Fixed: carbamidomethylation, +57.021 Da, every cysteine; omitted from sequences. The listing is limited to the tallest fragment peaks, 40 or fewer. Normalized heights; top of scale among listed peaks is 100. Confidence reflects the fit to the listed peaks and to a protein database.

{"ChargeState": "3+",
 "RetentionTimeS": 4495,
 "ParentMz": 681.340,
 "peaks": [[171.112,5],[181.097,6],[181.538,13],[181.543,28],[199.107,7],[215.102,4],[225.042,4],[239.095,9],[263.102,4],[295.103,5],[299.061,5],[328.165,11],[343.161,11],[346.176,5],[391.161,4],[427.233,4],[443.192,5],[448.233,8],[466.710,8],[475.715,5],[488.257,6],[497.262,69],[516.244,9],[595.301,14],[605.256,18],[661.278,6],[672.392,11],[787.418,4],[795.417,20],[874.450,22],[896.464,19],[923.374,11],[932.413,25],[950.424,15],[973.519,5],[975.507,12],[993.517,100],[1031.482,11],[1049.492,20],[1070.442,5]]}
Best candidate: VDQFDPFTVPTISFICR
Match confidence: 0.99
PTMs: only the fixed ones; Elemental formula: C94H140N22O27S; Calculated mass: 2040.9979 Da; Protein: DNA primase small subunit (PRIM1, P49642); Position in protein: 339-355; Taxon: Homo sapiens
Labelled peaks: 171.112 [int. PT-CO], 181.097 [int. PT-H2O], 199.107 [int. PT], 215.102 [b2], 263.102 [int. FD], 328.165 [int. PFT-H2O], 343.161 [b3], 346.176 [int. PFT], 391.161 [int. DQF], 448.233 [y3], 488.257 [y8-H2O++], 497.262 [y8++], 595.301 [y4], 605.256 [b5], 795.417 [y6], 896.464 [y7], 932.413 [b8-H2O], 950.424 [b8], 975.507 [y8-H2O], 993.517 [y8], 1031.482 [b9-H2O], 1049.492 [b9]

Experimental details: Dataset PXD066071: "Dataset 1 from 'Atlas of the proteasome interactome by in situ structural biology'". Sample from Homo sapiens. Sample details: treatment: in situ SDA crosslinking with UV; fraction: SEC fraction 7. Proteins were cut into peptides with trypsin. Instrument: Orbitrap Eclipse.